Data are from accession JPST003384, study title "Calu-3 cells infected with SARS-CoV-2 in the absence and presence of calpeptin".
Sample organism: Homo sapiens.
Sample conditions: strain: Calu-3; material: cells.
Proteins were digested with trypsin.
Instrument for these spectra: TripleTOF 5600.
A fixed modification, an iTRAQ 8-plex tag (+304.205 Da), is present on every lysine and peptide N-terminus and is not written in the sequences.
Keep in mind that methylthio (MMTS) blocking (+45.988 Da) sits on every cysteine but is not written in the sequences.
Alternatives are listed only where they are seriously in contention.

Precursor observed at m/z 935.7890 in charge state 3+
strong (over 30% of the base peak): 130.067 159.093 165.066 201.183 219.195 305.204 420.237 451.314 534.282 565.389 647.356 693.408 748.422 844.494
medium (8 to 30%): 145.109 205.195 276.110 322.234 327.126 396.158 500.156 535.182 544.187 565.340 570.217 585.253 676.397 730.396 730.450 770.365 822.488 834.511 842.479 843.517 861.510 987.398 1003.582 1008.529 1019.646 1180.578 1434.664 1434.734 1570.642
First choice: DNLTLWTSDM[Oxidation]QGDGEEQNK
Confidence: 95%
Elemental formula: C103[13C]14H185N31[15N]2O44S
Theoretical neutral mass: 2804.3384 Da
Matched intensity: 38%
Cleavages seen: 9 of 18
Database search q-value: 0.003
Protein: 14-3-3 protein epsilon (YWHAE, P62258)
Location: 226-244
Residues the ladder does not order: W6-Q11, G12-D13, G14-E16, Q17-N18
Fragment matches: imm. W at 159.093, b1 at 420.237, y1 at 451.314, b2 at 534.282, b3 at 647.356, y3-NH3 at 676.397, y3 at 693.408, b4-H2O at 730.396, b4 at 748.422, b5 at 861.510, y6 at 1008.529, y8 at 1180.578